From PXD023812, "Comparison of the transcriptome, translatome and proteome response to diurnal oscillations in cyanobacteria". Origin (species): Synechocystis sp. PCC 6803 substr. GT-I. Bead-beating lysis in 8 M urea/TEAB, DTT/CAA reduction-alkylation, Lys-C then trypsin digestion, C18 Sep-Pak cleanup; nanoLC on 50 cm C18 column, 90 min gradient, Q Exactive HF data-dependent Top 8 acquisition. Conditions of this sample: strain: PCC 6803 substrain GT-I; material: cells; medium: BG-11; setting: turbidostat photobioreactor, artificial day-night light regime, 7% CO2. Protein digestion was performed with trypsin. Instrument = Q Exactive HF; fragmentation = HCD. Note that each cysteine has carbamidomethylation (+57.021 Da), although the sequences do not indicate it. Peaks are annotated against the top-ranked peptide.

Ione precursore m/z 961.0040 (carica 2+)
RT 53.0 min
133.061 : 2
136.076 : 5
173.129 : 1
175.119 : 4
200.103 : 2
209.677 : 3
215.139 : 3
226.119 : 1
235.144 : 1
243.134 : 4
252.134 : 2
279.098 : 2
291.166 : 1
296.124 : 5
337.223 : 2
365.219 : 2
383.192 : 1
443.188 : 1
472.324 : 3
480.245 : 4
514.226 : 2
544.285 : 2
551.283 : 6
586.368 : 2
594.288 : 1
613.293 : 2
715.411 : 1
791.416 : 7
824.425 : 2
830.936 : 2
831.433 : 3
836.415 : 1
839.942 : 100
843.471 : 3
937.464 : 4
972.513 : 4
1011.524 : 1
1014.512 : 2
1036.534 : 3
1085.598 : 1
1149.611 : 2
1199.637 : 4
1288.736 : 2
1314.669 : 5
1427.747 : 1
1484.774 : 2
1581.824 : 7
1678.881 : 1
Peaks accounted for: {"839.942": "y15(2+)", "791.416": "y14(2+)", "1581.824": "y14", "1314.669": "y11", "1199.637": "y10", "480.245": "PPGID internal", "243.134": "b2", "175.119": "y1", "972.513": "y8", "215.139": "a2", "831.433": "y15-NH3(2+)", "472.324": "y4", "843.471": "y7", "365.219": "LPPG internal", "1484.774": "y13", "830.936": "y15-H2O(2+)", "252.134": "PPG internal", "586.368": "y5", "1678.881": "y15", "1085.598": "y9", "443.188": "QENA internal", "383.192": "PGID internal", "836.415": "b8", "715.411": "y6", "594.288": "PPGIDN internal", "1427.747": "y12"}
Possible peptides: {"ELPPGIDNLEQENALIR": "99%"}
Molecular formula: C83H137N23O29 | Explained intensity: 76% | Bond coverage: 13 of 16 | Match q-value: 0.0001 | Protein match: PilJ protein (pilJ, P73173) | Order not fixed by the main ion series: E1-L2, A14-I16